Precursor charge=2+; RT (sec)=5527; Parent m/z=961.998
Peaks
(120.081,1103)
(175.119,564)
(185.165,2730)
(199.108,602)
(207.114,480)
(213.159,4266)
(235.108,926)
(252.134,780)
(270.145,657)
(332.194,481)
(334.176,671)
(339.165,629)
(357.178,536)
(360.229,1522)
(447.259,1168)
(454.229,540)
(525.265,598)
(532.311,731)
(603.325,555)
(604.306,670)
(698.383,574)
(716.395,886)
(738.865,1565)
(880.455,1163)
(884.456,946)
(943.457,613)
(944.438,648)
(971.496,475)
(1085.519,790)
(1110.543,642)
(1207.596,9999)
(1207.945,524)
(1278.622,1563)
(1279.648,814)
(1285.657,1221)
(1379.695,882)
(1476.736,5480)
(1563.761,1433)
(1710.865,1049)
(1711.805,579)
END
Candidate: IVFSPTAPTEYNASLNAK
Match confidence: 99%
Calculated mass: 1921.9785 Da; Bond coverage: 10 of 17; Order taken from the database: I1-V2, T9-E10, Y11-A13, S14-L15, N16-K18
Explained peaks: 120.081 immonium F | 185.165 a2+ | 199.108 PT internal | 207.114 FS-CO internal | 213.159 b2+ | 235.108 FS internal | 252.134 PTA-H2O internal | 270.145 PTA internal | 332.194 y3+ | 334.176 VFS internal | 357.178 SPTA internal | 360.229 b3+ | 447.259 b4+ | 532.311 y5+ | 604.306 y11++ | 698.383 b7-H2O+ | 716.395 b7+ | 738.865 y14++ | 880.455 y8+ | 1110.543 y10+ | 1207.596 y11+ | 1278.622 y12+ | 1379.695 y13+ | 1476.736 y14+ | 1563.761 y15+ | 1710.865 y16+

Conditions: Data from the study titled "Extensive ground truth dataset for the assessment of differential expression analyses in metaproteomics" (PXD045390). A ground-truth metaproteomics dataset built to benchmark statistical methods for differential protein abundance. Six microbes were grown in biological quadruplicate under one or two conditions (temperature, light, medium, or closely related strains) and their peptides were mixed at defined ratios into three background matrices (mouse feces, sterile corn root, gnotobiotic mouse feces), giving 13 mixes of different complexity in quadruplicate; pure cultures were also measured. Digestion protease: trypsin. Fragmentation was carried out by HCD, with Orbitrap Exploris 480 as the instrument.